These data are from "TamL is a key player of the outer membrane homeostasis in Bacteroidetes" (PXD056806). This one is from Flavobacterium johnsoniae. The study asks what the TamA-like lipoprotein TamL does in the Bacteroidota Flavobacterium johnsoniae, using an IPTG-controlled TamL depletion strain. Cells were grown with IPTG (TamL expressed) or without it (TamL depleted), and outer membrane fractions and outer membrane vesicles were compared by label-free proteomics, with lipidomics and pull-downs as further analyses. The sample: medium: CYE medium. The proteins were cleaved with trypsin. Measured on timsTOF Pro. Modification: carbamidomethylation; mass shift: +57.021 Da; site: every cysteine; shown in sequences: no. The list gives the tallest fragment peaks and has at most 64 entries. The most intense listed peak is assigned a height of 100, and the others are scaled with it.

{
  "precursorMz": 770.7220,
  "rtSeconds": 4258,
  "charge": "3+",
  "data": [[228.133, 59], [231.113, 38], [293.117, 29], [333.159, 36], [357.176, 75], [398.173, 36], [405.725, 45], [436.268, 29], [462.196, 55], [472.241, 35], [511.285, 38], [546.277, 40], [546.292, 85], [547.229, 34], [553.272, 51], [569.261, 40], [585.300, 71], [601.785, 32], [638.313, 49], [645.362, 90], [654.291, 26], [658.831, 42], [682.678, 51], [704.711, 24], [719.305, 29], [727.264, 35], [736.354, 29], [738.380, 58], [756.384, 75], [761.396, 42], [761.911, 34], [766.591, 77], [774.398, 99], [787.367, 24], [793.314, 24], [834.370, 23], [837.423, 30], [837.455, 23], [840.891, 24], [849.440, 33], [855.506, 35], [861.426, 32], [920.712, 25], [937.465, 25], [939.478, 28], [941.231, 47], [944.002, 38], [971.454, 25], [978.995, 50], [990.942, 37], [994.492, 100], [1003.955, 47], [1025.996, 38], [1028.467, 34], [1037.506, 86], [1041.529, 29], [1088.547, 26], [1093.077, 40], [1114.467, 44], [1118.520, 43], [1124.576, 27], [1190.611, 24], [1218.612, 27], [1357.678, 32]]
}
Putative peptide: IENLGQTVEGFQGYEVGDNIK
How sure: 90%
PTMs: none
Elemental formula: C101H156N26O36
Error: +11.5 ppm
Cleavages seen: 8 of 20
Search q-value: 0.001
Protein match: SusC-like TonB-dependent receptor (Fjoh_1405, A5FK31)
Stretches of unproven order: I1-N3, L4-T7, V8-G10, F11-Q12, G17-K21
Assignments:
m/z 994.492: y9
m/z 774.398: y7
m/z 645.362: y6
m/z 546.292: y5
m/z 357.176: b3
m/z 756.384: b7
m/z 738.380: b7-H2O
m/z 553.272: y10-NH3++
m/z 638.313: b6-NH3
m/z 1025.996: y19-NH3++
m/z 333.159: int. GFQ
m/z 472.241: y4-NH3
m/z 1041.529: b10
m/z 937.465: y8
m/z 837.455: b8-H2O